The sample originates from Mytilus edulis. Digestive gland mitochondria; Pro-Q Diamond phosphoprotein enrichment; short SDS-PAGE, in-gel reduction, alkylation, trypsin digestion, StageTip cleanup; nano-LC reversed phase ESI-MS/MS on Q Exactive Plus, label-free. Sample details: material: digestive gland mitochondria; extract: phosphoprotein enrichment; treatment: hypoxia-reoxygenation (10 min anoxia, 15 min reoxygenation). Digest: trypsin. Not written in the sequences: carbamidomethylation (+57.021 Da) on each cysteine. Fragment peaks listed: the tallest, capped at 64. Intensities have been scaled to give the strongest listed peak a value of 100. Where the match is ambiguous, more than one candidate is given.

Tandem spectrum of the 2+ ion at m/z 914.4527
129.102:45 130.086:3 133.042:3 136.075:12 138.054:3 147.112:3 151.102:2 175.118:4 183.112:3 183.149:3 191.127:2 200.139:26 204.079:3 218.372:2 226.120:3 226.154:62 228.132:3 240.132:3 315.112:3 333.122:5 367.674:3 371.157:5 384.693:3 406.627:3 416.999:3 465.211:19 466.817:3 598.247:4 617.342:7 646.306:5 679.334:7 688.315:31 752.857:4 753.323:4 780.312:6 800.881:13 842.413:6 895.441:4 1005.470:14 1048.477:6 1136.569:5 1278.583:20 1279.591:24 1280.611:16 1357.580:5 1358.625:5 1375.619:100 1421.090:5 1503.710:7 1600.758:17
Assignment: NLPKPGTDYYTICGTK
Posterior probability: 99%
Calculated mass: 1826.8873 Da; Error: +1.9 ppm; Matched intensity: 77%; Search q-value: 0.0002; Source protein: DUF7802 domain-containing protein (MEDL_52675, A0A8S3U8Y9); Protein positions: 353-368; Protein's organism: Mytilus edulis; Neutral mass: 1826.891 Da; Order taken from the database: N1-L2, G6-D8, T11-I12, C13-T15
Explained peaks:
147.112: y1
465.211: y4
679.334: y6
842.413: y7
1005.470: y8
1278.583: y11
1375.619: y12
688.315: y12^2
1503.710: y13
1600.758: y14
800.881: y14^2
228.132: b2
129.102: y1-H2O
130.086: y1-NH3
200.139: a2
226.154: internal-PK
371.157: internal-PGTD
133.042: imm(C(cam))
136.075: imm(Y)
1279.591: y11 isotope